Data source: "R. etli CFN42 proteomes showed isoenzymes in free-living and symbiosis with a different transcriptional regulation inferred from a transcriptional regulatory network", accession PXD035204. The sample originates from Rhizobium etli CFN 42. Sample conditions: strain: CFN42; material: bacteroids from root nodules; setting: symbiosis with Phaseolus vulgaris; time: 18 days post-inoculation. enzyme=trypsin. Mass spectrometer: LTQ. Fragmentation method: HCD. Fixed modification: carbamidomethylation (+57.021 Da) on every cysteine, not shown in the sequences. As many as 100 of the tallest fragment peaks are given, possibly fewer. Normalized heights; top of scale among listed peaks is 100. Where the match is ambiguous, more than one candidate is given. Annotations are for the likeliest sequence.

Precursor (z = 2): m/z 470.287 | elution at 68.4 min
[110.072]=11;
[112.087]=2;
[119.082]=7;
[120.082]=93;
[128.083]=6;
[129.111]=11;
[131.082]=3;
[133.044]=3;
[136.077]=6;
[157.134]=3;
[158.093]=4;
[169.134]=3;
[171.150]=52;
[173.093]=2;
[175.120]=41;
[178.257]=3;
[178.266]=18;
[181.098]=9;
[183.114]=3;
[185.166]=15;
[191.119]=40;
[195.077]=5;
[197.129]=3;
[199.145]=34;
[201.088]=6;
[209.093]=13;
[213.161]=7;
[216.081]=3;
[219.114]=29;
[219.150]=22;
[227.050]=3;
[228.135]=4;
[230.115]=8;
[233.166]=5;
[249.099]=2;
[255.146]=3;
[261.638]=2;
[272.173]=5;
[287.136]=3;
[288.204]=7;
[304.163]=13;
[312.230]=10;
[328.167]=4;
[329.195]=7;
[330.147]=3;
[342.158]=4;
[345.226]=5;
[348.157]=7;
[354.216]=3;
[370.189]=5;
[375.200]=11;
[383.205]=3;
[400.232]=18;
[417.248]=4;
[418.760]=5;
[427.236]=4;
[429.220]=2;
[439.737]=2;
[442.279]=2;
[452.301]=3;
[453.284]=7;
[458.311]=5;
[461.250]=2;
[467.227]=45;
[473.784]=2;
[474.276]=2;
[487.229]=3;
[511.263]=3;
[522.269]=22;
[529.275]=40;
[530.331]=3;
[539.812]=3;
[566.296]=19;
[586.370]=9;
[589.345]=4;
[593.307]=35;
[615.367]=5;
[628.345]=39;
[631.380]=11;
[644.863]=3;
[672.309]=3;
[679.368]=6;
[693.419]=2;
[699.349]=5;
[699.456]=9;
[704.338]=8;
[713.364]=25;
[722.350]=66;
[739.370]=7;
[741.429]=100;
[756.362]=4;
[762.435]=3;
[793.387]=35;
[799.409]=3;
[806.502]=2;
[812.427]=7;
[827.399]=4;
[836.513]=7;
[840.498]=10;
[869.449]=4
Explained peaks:
ion	m/z
y1	175.120
y2	272.173
y3	329.195
y4	400.232
y5	529.275
y6	628.345
y7	741.429
y8	840.498
b2	199.145
b3	312.230
y1-NH3	158.093
y2-NH3	255.146
y4-NH3	383.205
y5-H2O	511.263
a2	171.150
imm R-NH3	112.087
Suggested sequence: VVLVEAGPR - 99%
Modifications: none; Elemental formula: C42H74N12O12; Theoretical neutral mass: 938.5549 Da; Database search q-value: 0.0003; Precursor neutral mass: 938.559 Da; Order taken from the database: none
Further peaks fit a co-eluting peptide: FAEAFAER, charge 2, m/z 470.73; its peaks: b2 219.114, y2 304.163, b3 348.157, y3 375.200, y4 522.269, y5 593.307, y6 722.350, y7 793.387